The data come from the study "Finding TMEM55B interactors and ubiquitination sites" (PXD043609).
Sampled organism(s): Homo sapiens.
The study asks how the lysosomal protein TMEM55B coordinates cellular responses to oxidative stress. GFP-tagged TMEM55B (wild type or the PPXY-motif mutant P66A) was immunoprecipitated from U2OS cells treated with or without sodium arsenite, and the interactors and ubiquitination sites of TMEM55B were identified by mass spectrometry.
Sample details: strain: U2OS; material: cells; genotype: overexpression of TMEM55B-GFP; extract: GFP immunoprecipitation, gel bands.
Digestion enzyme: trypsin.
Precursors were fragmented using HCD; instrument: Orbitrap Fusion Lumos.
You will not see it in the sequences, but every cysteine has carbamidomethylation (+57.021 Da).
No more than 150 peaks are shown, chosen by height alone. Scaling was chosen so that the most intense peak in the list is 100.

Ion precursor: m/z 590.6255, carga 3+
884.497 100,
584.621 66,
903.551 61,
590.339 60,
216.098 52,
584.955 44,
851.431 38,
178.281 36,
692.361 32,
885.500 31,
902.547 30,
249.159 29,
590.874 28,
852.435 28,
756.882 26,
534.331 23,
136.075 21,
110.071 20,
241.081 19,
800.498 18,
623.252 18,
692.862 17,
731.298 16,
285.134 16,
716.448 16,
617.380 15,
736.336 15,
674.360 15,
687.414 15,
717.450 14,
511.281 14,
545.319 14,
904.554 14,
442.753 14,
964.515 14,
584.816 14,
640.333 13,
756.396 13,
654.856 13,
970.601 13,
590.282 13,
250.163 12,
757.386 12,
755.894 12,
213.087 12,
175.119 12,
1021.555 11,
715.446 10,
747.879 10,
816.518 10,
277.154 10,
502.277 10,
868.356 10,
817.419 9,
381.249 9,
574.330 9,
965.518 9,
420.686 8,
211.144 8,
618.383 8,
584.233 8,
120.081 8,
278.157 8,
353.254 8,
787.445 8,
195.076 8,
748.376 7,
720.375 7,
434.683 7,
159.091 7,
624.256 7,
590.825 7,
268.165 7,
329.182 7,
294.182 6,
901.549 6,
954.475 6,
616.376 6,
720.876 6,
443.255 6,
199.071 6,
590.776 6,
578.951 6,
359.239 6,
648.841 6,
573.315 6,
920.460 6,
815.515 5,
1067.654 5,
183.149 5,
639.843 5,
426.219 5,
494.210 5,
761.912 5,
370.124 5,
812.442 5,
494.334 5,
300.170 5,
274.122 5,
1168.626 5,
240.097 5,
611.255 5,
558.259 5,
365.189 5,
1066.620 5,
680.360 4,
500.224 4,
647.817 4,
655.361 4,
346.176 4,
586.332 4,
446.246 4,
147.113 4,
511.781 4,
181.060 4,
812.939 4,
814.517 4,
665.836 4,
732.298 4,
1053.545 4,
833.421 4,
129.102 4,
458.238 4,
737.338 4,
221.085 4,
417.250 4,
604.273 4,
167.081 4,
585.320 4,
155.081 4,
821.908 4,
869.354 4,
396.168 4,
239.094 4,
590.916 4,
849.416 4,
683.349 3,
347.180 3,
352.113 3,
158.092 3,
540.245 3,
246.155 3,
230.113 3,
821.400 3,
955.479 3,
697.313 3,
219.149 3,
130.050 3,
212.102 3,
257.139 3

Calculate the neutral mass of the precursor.
Evaluating 3 × (m/z − 1.00728) gives 1768.855 Da.

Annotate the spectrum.
175.119: y1, 246.155: y2, 359.239: y3, 545.319: y4, 674.360: y5, 787.445: y6, 884.497: y7, 442.753: y7++, 1021.555: y8, 511.281: y8++, 1168.626: y9, 584.816: y9++, 648.841: y10++, 692.361: y11++, 756.882: y12++, 821.400: y13++, 158.092: y1-NH3, 502.277: y8-H2O++, 639.843: y10-H2O++, 640.333: y10-NH3++, 683.349: y11-H2O++, 747.879: y12-H2O++, 240.097: b2-H2O, 241.081: b2-NH3, 370.124: b3-NH3, 584.233: b5-H2O, 731.298: b6-H2O, 868.356: b7-H2O, 434.683: b7-H2O++, 540.245: b9-NH3++, 604.273: b10-H2O++, 697.313: b11-H2O++, 230.113: a2, 584.621: parent-H2O+++, 500.224: int. SQFH, 110.071: imm. H, 120.081: imm. F, 159.091: imm. W, 443.255: y7++ isotope, 511.781: y8++ isotope, 584.955: parent-H2O+++ isotope, 585.320: y9++ isotope, 692.862: y11++ isotope, 732.298: b6-H2O isotope, 748.376: y12-H2O++ isotope, 757.386: y12++ isotope, 821.908: y13++ isotope, 869.354: b7-H2O isotope, 885.500: y7 isotope

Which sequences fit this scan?
QEESQFHPLEWLAR (confident)

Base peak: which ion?
The ion observed at m/z 884.497 is y7. It represents the last 7 residues (PLEWLAR), charge 1+.

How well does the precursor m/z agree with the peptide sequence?
theoretical_mz=590.6250; error=+0.8 ppm.

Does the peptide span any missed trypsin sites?
No, none.